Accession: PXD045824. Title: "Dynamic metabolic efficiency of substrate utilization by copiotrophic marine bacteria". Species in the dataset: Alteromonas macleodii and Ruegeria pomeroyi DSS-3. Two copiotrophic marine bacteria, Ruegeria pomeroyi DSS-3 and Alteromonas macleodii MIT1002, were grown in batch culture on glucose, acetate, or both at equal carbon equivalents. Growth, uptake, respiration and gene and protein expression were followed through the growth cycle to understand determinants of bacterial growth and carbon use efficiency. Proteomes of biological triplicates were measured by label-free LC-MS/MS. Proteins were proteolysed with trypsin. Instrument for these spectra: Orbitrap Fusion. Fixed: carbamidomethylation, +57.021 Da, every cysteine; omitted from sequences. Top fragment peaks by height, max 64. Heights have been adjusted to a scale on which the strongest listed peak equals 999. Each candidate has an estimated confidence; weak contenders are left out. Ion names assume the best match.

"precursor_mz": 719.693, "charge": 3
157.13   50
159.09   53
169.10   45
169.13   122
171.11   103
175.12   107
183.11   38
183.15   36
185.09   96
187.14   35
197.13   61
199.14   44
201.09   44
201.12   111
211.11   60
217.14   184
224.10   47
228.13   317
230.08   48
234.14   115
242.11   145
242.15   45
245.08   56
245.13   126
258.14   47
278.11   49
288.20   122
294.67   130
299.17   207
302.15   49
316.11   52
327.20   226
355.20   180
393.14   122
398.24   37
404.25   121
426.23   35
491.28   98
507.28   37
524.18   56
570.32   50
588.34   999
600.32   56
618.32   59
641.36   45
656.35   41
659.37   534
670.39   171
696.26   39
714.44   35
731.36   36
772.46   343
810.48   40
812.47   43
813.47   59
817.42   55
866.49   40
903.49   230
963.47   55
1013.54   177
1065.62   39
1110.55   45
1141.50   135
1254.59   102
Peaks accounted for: 234.14: y_2 +SK, 404.25: y_4 +GL, 491.28: y_5 +S, 588.34: y_6 +P, 294.67: y_6^2, 659.37: y_7 +A, 772.46: y_8 +L, 903.49: y_9 +M, 228.13: b_2 +LN, 299.17: b_3 +A, 618.32: b_6 +FTA, 1141.50: b_10, 1254.59: b_11 +L, 570.32: y_6-18, 641.36: y_7-18, 211.11: b_2-17, 600.32: b_6-18, 731.36: b_7-18, 169.10: int AP, 171.11: int GL, 183.11: int LS-18, 185.09: int PS, 201.12: int LS, 217.14: int LM-28, 224.10: int PSG-18, 230.08: int ND, 242.11: int PSG, 245.13: int LM, 258.14: int SGL, 278.11: int YN, 355.20: int PSGL, 393.14: int YND, 524.18: int MYND
Top hit: LNAFTAMYNDLMLAPSGLSK
Posterior probability: 0.99
Molecular formula: C96H153N23O29S2 | Share of listed intensity explained: 71% | Taxon: Ruegeria pomeroyi | Residues whose order the peaks leave open: L1-N2, F4-A6, M7-D10, G17-L18, S19-K20